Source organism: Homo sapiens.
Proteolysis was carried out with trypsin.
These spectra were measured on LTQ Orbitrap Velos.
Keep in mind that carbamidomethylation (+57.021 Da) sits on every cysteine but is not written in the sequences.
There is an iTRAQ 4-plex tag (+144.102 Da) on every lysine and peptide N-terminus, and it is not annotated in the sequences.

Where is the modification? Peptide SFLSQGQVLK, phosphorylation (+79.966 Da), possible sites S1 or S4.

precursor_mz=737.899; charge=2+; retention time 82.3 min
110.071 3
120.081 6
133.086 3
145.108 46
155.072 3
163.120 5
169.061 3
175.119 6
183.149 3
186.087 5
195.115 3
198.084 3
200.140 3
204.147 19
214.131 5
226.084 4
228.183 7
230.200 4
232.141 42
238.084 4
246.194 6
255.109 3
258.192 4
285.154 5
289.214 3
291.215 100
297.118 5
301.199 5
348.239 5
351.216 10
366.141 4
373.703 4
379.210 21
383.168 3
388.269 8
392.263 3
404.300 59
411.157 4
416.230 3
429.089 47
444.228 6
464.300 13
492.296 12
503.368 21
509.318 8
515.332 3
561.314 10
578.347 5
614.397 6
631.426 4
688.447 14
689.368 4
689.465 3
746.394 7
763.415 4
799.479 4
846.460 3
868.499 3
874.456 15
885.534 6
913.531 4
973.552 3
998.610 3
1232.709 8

Ion evidence (b1 at 232.141, b2 at 379.210 and b3 at 492.296) fits S4, not S1. The modification is assigned to S4: SFLS[+79.9663]QGQVLK.

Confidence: 99%
Fragment annotation:
mz,ion
120.08,imm. F
145.11,tag ion
186.09,internal QG
204.15,a1
232.14,b1
285.15,internal GQV
291.22,y1
351.22,a2
379.21,b2
404.30,y2
464.30,a3
492.30,b3
503.37,y3
561.31,b4-H3PO4
614.40,y4-NH3
631.43,y4
688.45,y5
689.37,b5-H3PO4
746.39,b6-H3PO4
799.48,y6-NH3
874.46,b7-H3PO4
885.53,y7-H3PO4
998.61,y8-H3PO4